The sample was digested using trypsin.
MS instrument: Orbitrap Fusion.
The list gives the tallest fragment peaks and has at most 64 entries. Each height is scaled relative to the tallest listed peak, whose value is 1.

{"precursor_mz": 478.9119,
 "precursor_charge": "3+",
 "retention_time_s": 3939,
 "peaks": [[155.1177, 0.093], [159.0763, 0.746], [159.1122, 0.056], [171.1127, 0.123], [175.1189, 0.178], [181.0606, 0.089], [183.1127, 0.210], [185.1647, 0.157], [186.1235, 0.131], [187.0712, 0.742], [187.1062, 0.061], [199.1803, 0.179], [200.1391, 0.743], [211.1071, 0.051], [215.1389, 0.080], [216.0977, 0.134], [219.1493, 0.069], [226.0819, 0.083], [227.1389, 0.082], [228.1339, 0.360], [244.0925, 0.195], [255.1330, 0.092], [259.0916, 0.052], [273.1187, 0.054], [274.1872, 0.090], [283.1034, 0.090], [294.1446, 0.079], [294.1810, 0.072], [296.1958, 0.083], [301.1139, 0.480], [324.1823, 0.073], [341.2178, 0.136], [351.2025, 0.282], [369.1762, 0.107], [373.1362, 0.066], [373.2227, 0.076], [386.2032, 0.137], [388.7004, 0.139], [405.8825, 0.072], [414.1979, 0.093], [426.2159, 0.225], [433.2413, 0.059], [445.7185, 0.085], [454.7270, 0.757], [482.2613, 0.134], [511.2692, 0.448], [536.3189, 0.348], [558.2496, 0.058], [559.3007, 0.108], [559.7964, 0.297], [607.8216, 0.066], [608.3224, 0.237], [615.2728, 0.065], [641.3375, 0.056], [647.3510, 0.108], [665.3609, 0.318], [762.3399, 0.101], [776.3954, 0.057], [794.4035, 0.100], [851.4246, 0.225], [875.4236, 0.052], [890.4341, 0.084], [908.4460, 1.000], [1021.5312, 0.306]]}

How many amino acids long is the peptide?
Residue count: 14.

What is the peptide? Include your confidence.
GENLLGGEEGKGFK 0.99

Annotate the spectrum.
y2	294.1810
y3	351.2025
y5	536.3189
y6	665.3609
y7	794.4035
y8	851.4246
y8 2+	426.2159
y9	908.4460
y9 2+	454.7270
y10	1021.5312
y10 2+	511.2692
b2	187.0712
b3	301.1139
b4	414.1979
y6-H2O	647.3510
y6-H2O 2+	324.1823
y7-H2O	776.3954
y7-H2O 2+	388.7004
y9-H2O	890.4341
y9-H2O 2+	445.7185
y11-NH3 2+	559.3007
b3-H2O	283.1034
a2	159.0763
a3	273.1187
a4	386.2032
int. LG	171.1127
int. GK	186.1235
int. NL-CO	200.1391
int. EN-CO	216.0977
int. EN-H2O	226.0819
int. NL	228.1339
int. EN	244.0925
int. EE	259.0916
int. NLL	341.2178
int. GGEE	373.1362

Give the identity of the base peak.
The peak at m/z 908.4460 is assigned to y9, which represents the last 9 residues (GGEEGKGFK), charge 1+.

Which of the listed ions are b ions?
b2, b3 and b4.

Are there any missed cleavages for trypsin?
1, located after K11.